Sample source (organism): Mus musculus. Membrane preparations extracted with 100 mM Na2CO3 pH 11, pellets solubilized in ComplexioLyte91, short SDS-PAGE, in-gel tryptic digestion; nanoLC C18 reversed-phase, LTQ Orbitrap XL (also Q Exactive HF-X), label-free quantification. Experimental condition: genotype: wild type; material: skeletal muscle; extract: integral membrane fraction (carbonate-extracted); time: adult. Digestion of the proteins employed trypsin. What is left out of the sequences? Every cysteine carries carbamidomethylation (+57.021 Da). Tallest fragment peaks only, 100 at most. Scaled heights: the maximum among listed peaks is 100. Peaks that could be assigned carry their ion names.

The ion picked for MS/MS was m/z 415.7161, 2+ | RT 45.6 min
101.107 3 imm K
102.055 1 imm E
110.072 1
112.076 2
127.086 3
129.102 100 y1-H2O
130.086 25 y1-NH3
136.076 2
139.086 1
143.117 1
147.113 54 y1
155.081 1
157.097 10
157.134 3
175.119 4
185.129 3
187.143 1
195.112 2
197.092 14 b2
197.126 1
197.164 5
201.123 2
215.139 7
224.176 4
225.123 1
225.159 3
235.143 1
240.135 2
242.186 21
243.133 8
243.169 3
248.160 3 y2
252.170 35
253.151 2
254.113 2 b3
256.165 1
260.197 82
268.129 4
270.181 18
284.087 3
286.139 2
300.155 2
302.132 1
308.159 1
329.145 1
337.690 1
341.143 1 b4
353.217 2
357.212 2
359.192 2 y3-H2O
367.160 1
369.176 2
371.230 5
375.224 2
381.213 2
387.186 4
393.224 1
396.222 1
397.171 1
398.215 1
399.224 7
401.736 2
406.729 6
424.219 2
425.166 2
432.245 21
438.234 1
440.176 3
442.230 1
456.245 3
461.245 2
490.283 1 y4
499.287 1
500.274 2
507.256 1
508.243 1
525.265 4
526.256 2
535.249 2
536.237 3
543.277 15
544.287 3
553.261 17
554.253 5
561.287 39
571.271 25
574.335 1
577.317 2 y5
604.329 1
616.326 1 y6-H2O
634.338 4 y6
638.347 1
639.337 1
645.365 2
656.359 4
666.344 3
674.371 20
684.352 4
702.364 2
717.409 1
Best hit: VN[Ammonia-loss]GSLETK (0.55); else something unlisted (0.45)
Measured neutral mass: 829.418 Da